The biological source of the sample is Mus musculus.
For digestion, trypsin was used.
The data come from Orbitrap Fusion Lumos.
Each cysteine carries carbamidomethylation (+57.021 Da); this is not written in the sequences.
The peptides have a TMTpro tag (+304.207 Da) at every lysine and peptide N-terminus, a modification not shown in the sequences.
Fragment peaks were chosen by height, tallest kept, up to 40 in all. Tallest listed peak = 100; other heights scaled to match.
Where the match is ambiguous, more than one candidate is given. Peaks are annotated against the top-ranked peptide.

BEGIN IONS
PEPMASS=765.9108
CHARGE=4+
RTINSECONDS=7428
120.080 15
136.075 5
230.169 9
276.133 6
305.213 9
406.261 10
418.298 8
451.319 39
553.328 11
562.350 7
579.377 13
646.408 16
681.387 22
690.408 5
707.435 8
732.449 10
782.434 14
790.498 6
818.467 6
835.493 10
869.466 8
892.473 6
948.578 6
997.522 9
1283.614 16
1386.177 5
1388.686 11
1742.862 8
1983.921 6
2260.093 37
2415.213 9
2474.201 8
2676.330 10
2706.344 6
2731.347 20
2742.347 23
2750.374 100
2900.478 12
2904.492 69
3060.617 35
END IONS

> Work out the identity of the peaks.
451.319 y1; 579.377 y2; 707.435 y3; 835.493 y4; 948.578 y5; 406.261 b1; 553.328 b2; 681.387 b3; 782.434 b4; 869.466 b5; 997.522 b6; 1283.614 b9; 1742.862 b13; 562.350 y2-NH3; 690.408 y3-NH3; 818.467 y4-NH3; 3060.617 precursor; 120.080 immonium F; 305.213 cleaved tag

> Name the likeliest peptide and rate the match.
TFQTSQGNDIFQAVEAAIQQQK, high, 99%

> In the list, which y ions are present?
y1, y2, y3, y4 and y5.